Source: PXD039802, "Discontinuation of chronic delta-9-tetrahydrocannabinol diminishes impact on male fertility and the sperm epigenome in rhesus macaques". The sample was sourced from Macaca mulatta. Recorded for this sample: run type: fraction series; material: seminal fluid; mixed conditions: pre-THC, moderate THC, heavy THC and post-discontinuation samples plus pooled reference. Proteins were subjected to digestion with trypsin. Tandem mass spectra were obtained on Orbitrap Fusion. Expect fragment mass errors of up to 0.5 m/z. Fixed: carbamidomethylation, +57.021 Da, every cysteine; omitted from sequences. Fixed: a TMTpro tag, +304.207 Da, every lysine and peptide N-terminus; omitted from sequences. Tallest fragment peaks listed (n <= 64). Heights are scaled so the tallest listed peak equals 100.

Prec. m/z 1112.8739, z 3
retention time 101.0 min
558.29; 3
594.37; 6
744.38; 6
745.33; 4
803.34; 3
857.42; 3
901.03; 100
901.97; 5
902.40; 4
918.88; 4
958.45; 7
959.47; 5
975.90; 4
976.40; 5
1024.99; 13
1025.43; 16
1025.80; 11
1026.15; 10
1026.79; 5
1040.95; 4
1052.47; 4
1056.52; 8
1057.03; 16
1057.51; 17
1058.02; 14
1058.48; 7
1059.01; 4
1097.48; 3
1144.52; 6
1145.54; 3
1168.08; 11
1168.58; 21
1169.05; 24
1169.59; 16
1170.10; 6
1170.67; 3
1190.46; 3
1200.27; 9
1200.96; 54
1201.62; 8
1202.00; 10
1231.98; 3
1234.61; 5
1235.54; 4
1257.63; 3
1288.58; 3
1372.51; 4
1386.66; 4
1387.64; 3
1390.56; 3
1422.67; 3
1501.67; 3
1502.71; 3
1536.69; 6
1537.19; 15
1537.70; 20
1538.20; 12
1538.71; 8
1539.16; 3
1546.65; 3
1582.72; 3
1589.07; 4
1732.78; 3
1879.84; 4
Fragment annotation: {"558.29": "y5", "744.38": "y7", "958.45": "y9", "1144.52": "y10", "1257.63": "y11", "1386.66": "y12", "1501.67": "y13", "594.37": "b3", "1234.61": "b11", "803.34": "b14 2+", "975.90": "b17 2+", "959.47": "y9 isotope", "1145.54": "y10 isotope", "1235.54": "b11 isotope", "1387.64": "y12 isotope", "1502.71": "y13 isotope"}
Peptide candidates:
1. AFAPGTGVGGDSHFDDDELWTLGEGQVVR, 0.90
Calculated monoisotopic mass: 3335.6019 Da
Precursor error: -0.6 ppm
Matched intensity: 12%
Cleavages seen: 10 of 28
Observed mass: 3335.600 Da
Residues whose order the peaks leave open: A1-A3, P4-D11, S12-F14, T21-L22, G23-E24, G25-R29